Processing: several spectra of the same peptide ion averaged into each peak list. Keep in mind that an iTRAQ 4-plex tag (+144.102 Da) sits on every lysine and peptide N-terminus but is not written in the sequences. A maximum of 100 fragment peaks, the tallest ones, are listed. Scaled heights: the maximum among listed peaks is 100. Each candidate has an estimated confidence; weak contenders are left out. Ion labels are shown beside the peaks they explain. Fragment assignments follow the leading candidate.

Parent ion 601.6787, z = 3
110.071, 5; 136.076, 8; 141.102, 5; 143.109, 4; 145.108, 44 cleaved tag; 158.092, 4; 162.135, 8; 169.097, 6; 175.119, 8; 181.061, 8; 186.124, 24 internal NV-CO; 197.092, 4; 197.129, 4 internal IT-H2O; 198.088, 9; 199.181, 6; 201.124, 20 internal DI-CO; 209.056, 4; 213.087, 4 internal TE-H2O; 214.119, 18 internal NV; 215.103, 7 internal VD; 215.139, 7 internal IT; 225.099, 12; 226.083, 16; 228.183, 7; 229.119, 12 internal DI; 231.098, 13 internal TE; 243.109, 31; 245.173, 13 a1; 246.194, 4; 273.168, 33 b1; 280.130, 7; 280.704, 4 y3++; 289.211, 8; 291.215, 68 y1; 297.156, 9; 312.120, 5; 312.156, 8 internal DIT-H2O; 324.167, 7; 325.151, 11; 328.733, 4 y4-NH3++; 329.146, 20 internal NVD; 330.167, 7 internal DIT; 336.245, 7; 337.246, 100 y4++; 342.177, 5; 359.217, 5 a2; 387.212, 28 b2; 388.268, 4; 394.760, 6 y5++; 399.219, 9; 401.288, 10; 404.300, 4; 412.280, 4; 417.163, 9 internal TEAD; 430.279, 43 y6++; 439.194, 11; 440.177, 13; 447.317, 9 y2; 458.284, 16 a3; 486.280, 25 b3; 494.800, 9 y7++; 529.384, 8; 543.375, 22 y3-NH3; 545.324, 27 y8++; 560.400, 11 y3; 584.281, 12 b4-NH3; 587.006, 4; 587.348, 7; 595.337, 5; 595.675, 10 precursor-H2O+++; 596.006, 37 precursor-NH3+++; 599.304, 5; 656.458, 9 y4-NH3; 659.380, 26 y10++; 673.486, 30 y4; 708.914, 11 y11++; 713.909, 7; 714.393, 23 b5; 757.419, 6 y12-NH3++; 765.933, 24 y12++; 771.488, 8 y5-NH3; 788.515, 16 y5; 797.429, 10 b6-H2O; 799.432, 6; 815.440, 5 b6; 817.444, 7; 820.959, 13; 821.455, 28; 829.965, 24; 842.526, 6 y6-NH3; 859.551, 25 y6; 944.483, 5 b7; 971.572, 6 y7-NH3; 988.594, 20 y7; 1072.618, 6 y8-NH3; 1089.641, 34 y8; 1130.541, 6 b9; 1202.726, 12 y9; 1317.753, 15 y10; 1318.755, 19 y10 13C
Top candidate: QNVDITEADIIRK 99%
Mods: only the fixed ones | Explained intensity: 73% | Residues the ladder does not order: none

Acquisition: Sampled organism(s): Plasmodium falciparum. Fragmentation type: HCD.